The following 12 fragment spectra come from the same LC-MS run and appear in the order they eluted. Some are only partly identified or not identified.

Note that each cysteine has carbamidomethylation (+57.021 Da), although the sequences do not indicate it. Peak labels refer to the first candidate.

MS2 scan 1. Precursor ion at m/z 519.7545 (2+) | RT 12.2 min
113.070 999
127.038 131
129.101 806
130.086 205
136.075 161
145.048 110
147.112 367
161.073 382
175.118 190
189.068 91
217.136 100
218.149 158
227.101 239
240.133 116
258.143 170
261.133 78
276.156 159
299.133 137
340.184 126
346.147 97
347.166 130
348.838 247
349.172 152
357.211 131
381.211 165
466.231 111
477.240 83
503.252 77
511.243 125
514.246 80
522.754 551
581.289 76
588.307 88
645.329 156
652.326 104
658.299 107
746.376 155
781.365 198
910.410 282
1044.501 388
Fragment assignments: 129.101 y1-H2O+, 130.086 y1-NH3+, 136.075 Imm-Y, 147.112 y1+, 218.149 y2+, 240.133 b2-H2O+, 258.143 b2+, 381.211 y3+, 511.243 p-NH3++, 581.289 y5+, 652.326 y6+, 658.299 b6+, 781.365 y7+, 910.410 y8+
Rank 1: KEEAAEYAK
Probability correct: 0.99
Alternative assignments: none

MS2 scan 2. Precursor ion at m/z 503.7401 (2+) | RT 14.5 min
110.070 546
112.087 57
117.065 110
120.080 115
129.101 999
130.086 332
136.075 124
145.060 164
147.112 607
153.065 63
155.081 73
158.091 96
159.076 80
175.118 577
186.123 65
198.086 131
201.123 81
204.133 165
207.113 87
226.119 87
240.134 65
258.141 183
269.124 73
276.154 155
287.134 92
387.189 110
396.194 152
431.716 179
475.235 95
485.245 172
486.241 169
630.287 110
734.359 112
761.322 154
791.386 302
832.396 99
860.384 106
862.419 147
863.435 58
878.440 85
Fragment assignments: 117.065 a2+, 129.101 y1-H2O+, 130.086 y1-NH3+, 145.060 b2+, 147.112 y1+, 159.076 int(SA), 198.086 b3-H2O+, 258.141 y2-H2O+, 276.154 y2+, 387.189 y3-H2O+, 396.194 y7++, 431.716 y8++, 475.235 y9++, 734.359 y6+, 791.386 y7+, 860.384 b9+, 862.419 y8+
Rank 1: GSAGSNKEEK
Probability correct: 0.99
Alternative assignments: none

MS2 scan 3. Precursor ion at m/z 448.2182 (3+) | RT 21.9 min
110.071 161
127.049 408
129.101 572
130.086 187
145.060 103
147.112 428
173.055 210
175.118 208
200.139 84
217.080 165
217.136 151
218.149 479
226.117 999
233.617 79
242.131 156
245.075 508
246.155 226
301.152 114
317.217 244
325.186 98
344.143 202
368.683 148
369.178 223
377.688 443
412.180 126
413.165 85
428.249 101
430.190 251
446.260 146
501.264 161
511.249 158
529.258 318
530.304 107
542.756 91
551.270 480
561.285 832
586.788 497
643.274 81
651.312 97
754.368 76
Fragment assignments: 129.101 y1-H2O+, 130.086 y1-NH3+, 147.112 y1+, 200.139 y2-H2O+, 218.149 y2+, 301.152 b3+, 317.217 y3+, 344.143 int(DEV), 412.180 b4-H2O+, 413.165 b4-NH3+, 428.249 y4-H2O+, 430.190 b4+, 446.260 y4+, 501.264 a5+, 511.249 b5-H2O+, 529.258 b5+, 561.285 y5+
Rank 1: KGDEVD(-18.01)GVDEVAK
Probability correct: 0.80
Alternative assignments: none

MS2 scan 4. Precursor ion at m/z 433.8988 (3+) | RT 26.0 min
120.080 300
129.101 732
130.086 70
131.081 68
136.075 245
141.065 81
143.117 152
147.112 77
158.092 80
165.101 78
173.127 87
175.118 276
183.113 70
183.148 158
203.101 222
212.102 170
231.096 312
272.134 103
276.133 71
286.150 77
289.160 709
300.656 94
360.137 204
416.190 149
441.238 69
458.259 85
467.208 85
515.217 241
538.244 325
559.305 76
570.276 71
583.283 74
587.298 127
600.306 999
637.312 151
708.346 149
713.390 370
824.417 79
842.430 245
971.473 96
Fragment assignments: 158.092 y1-NH3+, 175.118 y1+, 203.101 int(TE-CO), 231.096 int(TE), 272.134 y2-NH3+, 289.160 y2+, 300.656 y5++, 360.137 int(TEE), 458.259 b4+, 559.305 a5+, 570.276 b5-NH3+, 583.283 y5-NH3+, 587.298 b5+, 600.306 y5+, 713.390 y6+, 824.417 y7-H2O+, 842.430 y7+, 971.473 y8+
Rank 1: KVTEELLT(-18.01)DNR
Probability correct: 0.50
Alternative assignments: KVTEELLTD(-18.01)NR (prob. 0.40)

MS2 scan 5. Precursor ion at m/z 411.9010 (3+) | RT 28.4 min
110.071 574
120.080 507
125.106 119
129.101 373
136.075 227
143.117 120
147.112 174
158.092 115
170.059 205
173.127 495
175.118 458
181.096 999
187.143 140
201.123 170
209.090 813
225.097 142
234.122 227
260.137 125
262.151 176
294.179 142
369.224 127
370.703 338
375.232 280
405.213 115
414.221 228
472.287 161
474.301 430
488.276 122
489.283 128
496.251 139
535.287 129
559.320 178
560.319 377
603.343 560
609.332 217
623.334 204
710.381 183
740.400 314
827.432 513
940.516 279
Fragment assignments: 110.071 Imm-H, 158.092 y1-NH3+, 175.118 y1+, 262.151 y2+, 294.179 b3+, 370.703 y6++, 375.232 y3+, 405.213 y7-H2O++, 414.221 y7++, 474.301 y4+, 603.343 y5+, 740.400 y6+, 827.432 y7+, 940.516 y8+
Rank 1: LT(-18.01)PLSHEVISR
Probability correct: 0.85
Alternative assignments: none

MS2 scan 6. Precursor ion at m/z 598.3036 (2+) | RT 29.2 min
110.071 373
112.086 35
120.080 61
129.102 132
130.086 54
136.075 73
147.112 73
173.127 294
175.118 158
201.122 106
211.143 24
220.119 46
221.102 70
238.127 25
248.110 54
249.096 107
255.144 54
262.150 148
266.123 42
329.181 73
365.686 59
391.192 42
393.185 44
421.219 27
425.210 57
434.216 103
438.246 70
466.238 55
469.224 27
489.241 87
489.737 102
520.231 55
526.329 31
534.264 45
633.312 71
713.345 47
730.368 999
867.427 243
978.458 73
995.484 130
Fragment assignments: 110.071 Imm-H, 112.086 Imm-R-NH3, 173.127 a2+, 175.118 y1+, 201.122 b2+, 211.143 int(PL), 238.127 int(QH-CO), 262.150 y2+, 266.123 int(QH), 329.181 b3+, 365.686 y6++, 391.192 y3+, 425.210 y7-H2O++, 434.216 y7++, 438.246 a4+, 466.238 b4+, 469.224 int(PLEE), 489.241 y8-H2O++, 489.737 y8-NH3++, 520.231 y4+, 633.312 y5+, 713.345 y6-NH3+, 730.368 y6+, 867.427 y7+, 978.458 y8-NH3+, 995.484 y8+
Rank 1: TVQHPLEESR
Probability correct: 0.99
Alternative assignments: none

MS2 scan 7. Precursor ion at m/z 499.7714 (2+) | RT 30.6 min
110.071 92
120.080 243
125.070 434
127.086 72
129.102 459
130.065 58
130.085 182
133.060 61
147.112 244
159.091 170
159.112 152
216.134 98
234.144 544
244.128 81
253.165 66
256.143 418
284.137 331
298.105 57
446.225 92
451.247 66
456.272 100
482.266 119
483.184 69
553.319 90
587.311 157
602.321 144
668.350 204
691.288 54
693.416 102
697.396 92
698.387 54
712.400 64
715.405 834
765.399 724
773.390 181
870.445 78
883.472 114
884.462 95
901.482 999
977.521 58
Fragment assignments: 129.102 y1-H2O+, 130.085 y1-NH3+, 147.112 y1+, 159.091 Imm-W, 216.134 y2-H2O+, 234.144 y2+, 256.143 a2+, 284.137 b2+, 446.225 y4+, 451.247 y7++, 456.272 int(WIR), 482.266 int(IRPD), 553.319 b4+, 602.321 y5+, 697.396 y6-H2O+, 715.405 y6+, 765.399 b6+, 883.472 y7-H2O+, 884.462 y7-NH3+, 901.482 y7+
Rank 1: PWIRPDSK
Probability correct: 0.95
Alternative assignments: PWLRPDSK (prob. 0.05)

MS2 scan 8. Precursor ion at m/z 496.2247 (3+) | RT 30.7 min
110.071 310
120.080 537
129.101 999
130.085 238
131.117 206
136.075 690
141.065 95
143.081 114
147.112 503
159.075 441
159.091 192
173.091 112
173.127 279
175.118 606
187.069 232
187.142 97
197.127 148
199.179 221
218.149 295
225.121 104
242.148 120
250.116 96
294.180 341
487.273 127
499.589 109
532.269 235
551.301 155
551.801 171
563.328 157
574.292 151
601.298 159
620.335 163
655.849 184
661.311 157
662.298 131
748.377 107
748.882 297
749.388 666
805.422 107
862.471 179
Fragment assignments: 136.075 Imm-Y, 175.118 y1+, 532.269 y4+, 661.311 y5+, 662.298 b6+
Rank 1: SMKPSMYEELDR via the M+1 peak
Probability correct: 0.65
Alternative assignments: none

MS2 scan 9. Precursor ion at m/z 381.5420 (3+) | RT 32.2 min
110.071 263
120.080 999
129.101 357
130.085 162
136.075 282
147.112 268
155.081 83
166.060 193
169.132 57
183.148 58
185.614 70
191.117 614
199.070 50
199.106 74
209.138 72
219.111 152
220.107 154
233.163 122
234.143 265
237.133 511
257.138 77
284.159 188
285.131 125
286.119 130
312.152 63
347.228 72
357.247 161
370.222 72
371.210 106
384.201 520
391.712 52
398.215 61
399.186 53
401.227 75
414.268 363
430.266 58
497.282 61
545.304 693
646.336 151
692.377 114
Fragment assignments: 110.071 Imm-H, 120.080 Imm-F, 129.101 y1-H2O+, 130.085 y1-NH3+, 147.112 y1+, 199.070 int(DT(-18.01)), 209.138 a2+, 234.143 y2+, 237.133 b2+, 257.138 int(HF-CO), 284.159 int(T(-18.01)LS), 285.131 int(HF), 312.152 int(DT(-18.01)L), 347.228 y3+, 371.210 y7-H2O++, 384.201 b3+, 398.215 int(HFI), 399.186 int(DT(-18.01)LS), 430.266 y4+, 497.282 b4+, 646.336 y6+
Rank 1: VHFITDT(-18.01)LSK
Probability correct: 0.55
Alternative assignments: VHFIT(-18.01)DTLSK (prob. 0.20); VHFITD(-18.01)TLSK (prob. 0.15)

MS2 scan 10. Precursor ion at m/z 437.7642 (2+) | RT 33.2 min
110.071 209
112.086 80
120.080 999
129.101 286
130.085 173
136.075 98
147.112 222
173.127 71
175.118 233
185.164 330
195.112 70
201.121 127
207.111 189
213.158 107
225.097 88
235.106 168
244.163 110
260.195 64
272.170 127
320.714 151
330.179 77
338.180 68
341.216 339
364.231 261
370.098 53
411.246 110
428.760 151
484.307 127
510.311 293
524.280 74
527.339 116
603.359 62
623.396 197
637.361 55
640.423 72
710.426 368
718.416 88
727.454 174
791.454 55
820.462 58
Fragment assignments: 112.086 Imm-R-NH3, 120.080 Imm-F, 173.127 int(SI-CO), 175.118 y1+, 185.164 int(IV-CO), 201.121 int(SI), 207.111 a2+, 213.158 int(IV), 235.106 b2+, 272.170 y2+, 320.714 y5++, 330.179 b3-H2O+, 364.231 y6++, 411.246 y3-NH3+, 428.760 p-H2O++, 510.311 y4-NH3+, 527.339 y4+, 603.359 b5+, 623.396 y5-NH3+, 640.423 y5+, 710.426 y6-NH3+, 727.454 y6+
Rank 1: FSIVRPR
Probability correct: 0.98
Alternative assignments: none

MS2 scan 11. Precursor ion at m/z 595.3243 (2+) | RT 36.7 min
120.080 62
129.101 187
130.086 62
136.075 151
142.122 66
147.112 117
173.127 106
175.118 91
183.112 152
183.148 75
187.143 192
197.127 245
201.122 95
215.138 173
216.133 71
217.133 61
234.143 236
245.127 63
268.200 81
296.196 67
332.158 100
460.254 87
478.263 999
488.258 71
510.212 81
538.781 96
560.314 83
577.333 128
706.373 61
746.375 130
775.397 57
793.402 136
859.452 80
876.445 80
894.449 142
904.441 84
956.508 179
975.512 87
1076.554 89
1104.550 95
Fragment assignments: 120.080 Imm-F, 129.101 y1-H2O+, 130.086 y1-NH3+, 147.112 y1+, 173.127 int(TV-CO), 183.112 int(VT(-18.01)), 187.143 a2+, 197.127 b2-H2O+, 201.122 int(TV), 215.138 b2+, 216.133 y2-H2O+, 217.133 int(PF-CO), 234.143 y2+, 245.127 int(PF), 296.196 b3-H2O+, 332.158 int(PFS), 460.254 y4-H2O+, 478.263 y4+, 488.258 y9++, 538.781 y10++, 577.333 y5+, 706.373 y6+, 775.397 y7-H2O+, 793.402 y7+, 876.445 y8+, 956.508 b9+, 975.512 y9+, 1076.554 y10+
Rank 1: ITVT(-18.01)SEVPFSK
Probability correct: 0.60
Alternative assignments: ITVTS(-18.01)EVPFSK (prob. 0.10)

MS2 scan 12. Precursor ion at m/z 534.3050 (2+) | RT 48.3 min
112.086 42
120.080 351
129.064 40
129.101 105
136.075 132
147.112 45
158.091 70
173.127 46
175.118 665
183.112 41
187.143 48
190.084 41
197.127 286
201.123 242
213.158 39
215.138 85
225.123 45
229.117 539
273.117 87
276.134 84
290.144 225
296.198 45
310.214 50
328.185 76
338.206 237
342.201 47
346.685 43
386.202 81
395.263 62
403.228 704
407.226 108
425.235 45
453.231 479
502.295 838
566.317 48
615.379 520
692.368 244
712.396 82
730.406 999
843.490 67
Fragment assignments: 112.086 Imm-R-NH3, 158.091 y1-NH3+, 175.118 y1+, 197.127 a2+, 201.123 int(ID-CO), 213.158 int(LV), 225.123 b2+, 229.117 int(ID), 273.117 y2-NH3+, 290.144 y2+, 310.214 a3+, 328.185 int(DLV), 338.206 b3+, 342.201 int(IID), 386.202 y3-NH3+, 403.228 y3+, 425.235 a4+, 453.231 b4+, 502.295 y4+, 566.317 b5+, 615.379 y5+, 712.396 y6-H2O+, 730.406 y6+, 843.490 y7+
Rank 1: (-18.01)-EIIDLVLDR
Probability correct: 0.75
Alternative assignments: none

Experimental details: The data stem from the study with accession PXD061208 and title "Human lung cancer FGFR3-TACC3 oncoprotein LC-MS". The sample under study is from Homo sapiens. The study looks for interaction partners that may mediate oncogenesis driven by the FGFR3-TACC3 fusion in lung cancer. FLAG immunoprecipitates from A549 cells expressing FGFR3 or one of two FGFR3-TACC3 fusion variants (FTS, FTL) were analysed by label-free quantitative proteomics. Sample conditions: strain: A549; material: cell lysate immunoprecipitate; extract: anti-FLAG immunoprecipitation. Protease: trypsin. Measured on Orbitrap Exploris 480 (HCD).